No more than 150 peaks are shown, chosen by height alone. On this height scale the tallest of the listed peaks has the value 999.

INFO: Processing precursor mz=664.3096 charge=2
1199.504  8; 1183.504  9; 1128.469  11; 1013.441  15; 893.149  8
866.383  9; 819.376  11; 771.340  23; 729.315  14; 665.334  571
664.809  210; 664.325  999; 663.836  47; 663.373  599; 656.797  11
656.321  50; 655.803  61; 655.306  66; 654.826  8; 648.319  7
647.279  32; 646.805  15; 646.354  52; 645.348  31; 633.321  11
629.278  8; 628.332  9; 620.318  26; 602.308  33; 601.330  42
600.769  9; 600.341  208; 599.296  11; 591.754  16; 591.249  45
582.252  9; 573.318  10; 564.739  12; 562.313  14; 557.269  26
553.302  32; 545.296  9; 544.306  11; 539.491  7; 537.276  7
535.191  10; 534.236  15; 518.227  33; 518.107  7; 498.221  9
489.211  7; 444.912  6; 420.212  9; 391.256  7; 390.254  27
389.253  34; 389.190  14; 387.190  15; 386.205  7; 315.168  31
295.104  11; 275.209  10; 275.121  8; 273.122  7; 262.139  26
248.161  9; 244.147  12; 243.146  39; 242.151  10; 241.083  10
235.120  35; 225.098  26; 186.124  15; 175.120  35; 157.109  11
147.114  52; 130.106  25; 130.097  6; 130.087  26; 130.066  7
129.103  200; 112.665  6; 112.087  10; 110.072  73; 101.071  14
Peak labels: y1 = 147.114, y2 = 262.139, y4 = 420.212, y5 = 557.269, y7 = 729.315, y8 = 866.383, y9 = 1013.441, y10 = 1128.469, y10^2 = 564.739, y11 = 1199.504, b3 = 315.168, b5 = 599.296, b6 = 656.321, b7 = 771.340, b9^2 = 498.221, b11^2 = 591.249, y1-18 = 129.103, y1-17 = 130.087, b9-18^2 = 489.211, b11-18^2 = 582.252, prec-18^2 = 655.306, Imm-H = 110.072, b11^2 13C = 591.754, prec-18^2 13C = 655.803
Ranked matches:
1. KADFHGDHSADK (99%)
Modified residues: none; Formula: C56H82N18O20; Calculated monoisotopic mass: 1326.5953 Da; Error: +7.1 ppm; Intensity explained: 19%; Bonds covered: 11 of 11; Precursor neutral mass: 1326.605 Da; Order taken from the database: none

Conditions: This one is from Homo sapiens. Conditions of this sample: material: cell line; clinical group: cervical cancer; strain: ME180C13. enzyme=trypsin. Tandem mass spectra were obtained by HCD.